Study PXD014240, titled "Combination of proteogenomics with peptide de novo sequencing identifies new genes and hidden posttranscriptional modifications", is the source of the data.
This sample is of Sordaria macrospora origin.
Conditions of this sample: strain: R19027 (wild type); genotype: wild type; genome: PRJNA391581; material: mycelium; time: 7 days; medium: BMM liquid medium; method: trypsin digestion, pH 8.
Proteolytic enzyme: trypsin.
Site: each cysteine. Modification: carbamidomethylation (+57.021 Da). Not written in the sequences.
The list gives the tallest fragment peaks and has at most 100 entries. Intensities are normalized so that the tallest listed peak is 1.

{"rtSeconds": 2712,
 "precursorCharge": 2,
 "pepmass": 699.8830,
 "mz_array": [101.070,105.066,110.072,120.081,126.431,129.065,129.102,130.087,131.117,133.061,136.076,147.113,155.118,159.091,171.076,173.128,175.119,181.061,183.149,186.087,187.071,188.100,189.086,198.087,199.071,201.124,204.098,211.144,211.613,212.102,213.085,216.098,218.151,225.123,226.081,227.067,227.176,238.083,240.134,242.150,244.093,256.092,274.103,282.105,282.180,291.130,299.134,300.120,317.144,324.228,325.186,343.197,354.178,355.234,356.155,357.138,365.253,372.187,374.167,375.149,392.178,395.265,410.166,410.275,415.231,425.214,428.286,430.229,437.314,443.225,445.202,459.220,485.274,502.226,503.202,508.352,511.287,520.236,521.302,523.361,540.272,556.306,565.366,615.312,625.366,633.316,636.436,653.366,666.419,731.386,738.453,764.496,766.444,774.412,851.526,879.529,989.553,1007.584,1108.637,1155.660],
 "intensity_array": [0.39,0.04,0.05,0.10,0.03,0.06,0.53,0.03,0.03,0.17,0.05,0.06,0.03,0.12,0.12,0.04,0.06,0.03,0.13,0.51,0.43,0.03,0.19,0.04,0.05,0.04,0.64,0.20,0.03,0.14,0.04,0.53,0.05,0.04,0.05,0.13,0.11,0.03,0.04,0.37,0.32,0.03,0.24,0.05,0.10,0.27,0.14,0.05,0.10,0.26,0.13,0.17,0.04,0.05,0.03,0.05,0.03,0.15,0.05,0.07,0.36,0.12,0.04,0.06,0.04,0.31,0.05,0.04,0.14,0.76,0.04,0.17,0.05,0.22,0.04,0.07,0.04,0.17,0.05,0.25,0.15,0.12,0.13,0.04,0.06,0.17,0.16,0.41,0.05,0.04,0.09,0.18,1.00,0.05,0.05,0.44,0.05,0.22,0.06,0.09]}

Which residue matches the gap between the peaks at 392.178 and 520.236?
Observed 128.058, residue mass 128.059, matched to glutamine (Q).

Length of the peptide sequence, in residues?
13 residues in total.

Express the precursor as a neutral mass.
Computed: 1397.751 Da. Method: (m/z − 1.00728) × 2.

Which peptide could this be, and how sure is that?
DQKAPIILQTSQG (confidence 0.99)

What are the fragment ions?
* 101.070 = imm. Q
* 171.076 = TS-H2O internal
* 183.149 = PI-CO internal
* 186.087 = y2-H2O
* 187.071 = y2-NH3
* 189.086 = TS internal
* 204.098 = y2
* 211.144 = PI internal
* 216.098 = a2
* 226.081 = b2-H2O
* 227.067 = b2-NH3
* 227.176 = II internal
* 242.150 = LQ internal
* 244.093 = b2
* 274.103 = y3-NH3
* 282.180 = API internal
* 291.130 = y3
* 299.134 = QTS-H2O internal
* 317.144 = QTS internal
* 324.228 = PII internal
* 325.186 = LQT-H2O internal
* 343.197 = LQT internal
* 354.178 = b3-H2O
* 355.234 = ILQ internal
* 372.187 = b3
* 374.167 = y4-H2O
* 375.149 = y4-NH3
* 392.178 = y4
* 395.265 = APII internal
* 410.275 = KAPI internal
* 415.231 = a4
* 425.214 = b4-H2O
* 430.229 = LQTS internal
* 437.314 = PIIL internal
* 443.225 = b4
* 445.202 = QTSQ internal
* 502.226 = y5-H2O
* 520.236 = y5
* 540.272 = b5
* 615.312 = y6-H2O
* 625.366 = a6
* 633.316 = y6
* 653.366 = b6
* 666.419 = PIILQT internal
* 738.453 = a7
* 766.444 = b7
* 879.529 = b8
* 1007.584 = b9
* 1108.637 = b10